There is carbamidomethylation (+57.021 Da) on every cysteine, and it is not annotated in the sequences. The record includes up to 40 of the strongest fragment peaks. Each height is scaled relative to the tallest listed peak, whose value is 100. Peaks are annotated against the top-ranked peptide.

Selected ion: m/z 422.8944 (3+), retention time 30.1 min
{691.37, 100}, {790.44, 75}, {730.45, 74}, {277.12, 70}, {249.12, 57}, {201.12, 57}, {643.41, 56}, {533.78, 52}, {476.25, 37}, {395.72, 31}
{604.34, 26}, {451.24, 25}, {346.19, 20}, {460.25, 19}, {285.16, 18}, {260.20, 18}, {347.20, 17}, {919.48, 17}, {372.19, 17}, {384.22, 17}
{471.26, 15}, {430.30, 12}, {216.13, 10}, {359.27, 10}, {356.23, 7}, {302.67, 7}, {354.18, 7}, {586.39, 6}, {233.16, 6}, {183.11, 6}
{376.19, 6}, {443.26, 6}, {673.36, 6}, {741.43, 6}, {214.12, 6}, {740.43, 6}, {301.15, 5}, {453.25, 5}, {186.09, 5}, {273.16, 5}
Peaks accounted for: [(347.20, "y3"), (476.25, "y4"), (604.34, "y5"), (302.67, "y5(2+)"), (691.37, "y6"), (346.19, "y6(2+)"), (790.44, "y7"), (395.72, "y7(2+)"), (919.48, "y8"), (460.25, "y8(2+)"), (533.78, "y9(2+)"), (201.12, "b2"), (673.36, "y6-H2O"), (451.24, "y8-H2O(2+)"), (183.11, "b2-H2O"), (216.13, "SK internal"), (249.12, "FE-CO internal"), (277.12, "FE internal"), (376.19, "FEV internal")]
Possible sequences:
1) SLFEVSKETAR [confident, 99%]
Molecular formula: C55H91N15O19 | Calculated mass: 1265.6616 Da | Error: -0.2 ppm | Backbone bonds with an ion: 7 of 10 | Taxon: Chaetomium thermophilum | Neutral mass: 1265.661 Da | Residues the ladder does not order: S1-L2, T9-R11
Likely also present: LSGGVAVIK, 2+, precursor 422.27. Ions: y2 260.20, y3 359.27, y4 430.30, y6 586.39, y7 643.41, y8 730.45

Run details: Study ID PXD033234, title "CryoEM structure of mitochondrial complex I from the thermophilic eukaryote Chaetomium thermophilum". The sample under study is from Thermochaetoides thermophila. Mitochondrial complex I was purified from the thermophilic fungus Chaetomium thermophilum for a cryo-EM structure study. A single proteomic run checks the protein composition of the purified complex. Experimental condition: material: purified mitochondrial complex I. Proteins were cut into peptides with trypsin. The instrument was Orbitrap Fusion Lumos, and the fragmentation method was HCD.